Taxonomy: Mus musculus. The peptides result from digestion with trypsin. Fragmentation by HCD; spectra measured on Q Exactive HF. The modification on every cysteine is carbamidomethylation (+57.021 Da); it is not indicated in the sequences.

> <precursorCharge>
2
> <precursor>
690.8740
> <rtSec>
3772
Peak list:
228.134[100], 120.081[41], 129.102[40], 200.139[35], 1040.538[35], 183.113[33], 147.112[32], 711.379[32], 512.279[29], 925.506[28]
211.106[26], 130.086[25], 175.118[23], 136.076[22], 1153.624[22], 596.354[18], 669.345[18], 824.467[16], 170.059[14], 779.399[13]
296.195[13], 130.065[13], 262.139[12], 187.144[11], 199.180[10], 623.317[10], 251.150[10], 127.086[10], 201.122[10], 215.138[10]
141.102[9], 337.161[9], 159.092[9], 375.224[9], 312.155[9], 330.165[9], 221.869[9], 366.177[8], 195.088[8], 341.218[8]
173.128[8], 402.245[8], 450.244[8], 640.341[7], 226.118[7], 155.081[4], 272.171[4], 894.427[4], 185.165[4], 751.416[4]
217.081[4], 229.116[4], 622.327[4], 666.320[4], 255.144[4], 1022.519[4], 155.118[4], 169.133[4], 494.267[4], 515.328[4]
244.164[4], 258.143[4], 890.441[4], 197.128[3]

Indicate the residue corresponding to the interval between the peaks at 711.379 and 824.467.
Gap 113.088: leucine or isoleucine (L/I), residue mass 113.084.

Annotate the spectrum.
147.112: y1 | 262.139: y2 | 375.224: y3 | 512.279: y4 | 640.341: y5 | 711.379: y6 | 824.467: y7 | 925.506: y8 | 1040.538: y9 | 1153.624: y10 | 228.134: b2 | 341.218: b3 | 129.102: y1-H2O | 130.086: y1-NH3 | 494.267: y4-H2O | 622.327: y5-H2O | 623.317: y5-NH3 | 1022.519: y9-H2O | 211.106: b2-NH3 | 200.139: a2 | 187.144: internal TL-CO | 197.128: internal TL-H2O | 201.122: internal LD-CO | 215.138: internal TL | 217.081: internal DT | 229.116: internal LD | 251.150: internal HL | 312.155: internal LDT-H2O | 330.165: internal LDT | 337.161: internal AQH | 366.177: internal HLD | 450.244: internal LAQH

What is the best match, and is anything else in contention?
LNLDTLAQHLDK
Match probability: 0.99

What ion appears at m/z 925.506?
The annotation at m/z 925.506 is y8, which stands for the last 8 residues (TLAQHLDK), charge 1+.

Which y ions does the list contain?
y1, y2, y3, y4, y5, y6, y7, y8, y9 and y10.